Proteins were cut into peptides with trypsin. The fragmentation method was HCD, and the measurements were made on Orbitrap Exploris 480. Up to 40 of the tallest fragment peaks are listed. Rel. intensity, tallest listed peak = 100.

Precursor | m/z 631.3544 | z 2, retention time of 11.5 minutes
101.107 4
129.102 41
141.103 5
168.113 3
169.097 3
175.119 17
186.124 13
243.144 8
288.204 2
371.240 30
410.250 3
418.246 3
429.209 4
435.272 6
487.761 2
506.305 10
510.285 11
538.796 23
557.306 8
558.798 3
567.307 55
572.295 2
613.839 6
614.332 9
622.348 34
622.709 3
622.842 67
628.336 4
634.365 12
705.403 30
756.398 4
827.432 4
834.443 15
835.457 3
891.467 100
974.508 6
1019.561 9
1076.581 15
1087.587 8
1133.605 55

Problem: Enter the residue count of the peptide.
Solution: It contains 12 residues.

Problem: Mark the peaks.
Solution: 175.119 y(1), 288.204 y(2), 435.272 y(3), 506.305 y(4), 634.365 y(5), 705.403 y(6), 834.443 y(7), 891.467 y(8), 1019.561 y(9), 510.285 y(9)^2, 1076.581 y(10), 538.796 y(10)^2, 1133.605 y(11), 567.307 y(11)^2, 186.124 b(2), 243.144 b(3), 371.240 b(4), 557.306 b(6), 628.336 b(7), 756.398 b(8), 827.432 b(9), 974.508 b(10), 487.761 b(10)^2, 1087.587 b(11), 418.246 y(3)-NH3, 558.798 y(11)-NH3^2, 168.113 b(2)-H2O, 169.097 b(2)-NH3, 410.250 b(5)-H2O, 101.107 a(1), 622.348 precursor-H2O^2, 622.842 precursor-NH3^2

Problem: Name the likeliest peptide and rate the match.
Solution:
  KGGKGEAQAFLR - firm

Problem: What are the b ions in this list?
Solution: b2, b3, b4, b6, b7, b8, b9, b10 and b11.

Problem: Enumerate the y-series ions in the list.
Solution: y1, y2, y3, y4, y5, y6, y7, y8, y9, y10 and y11.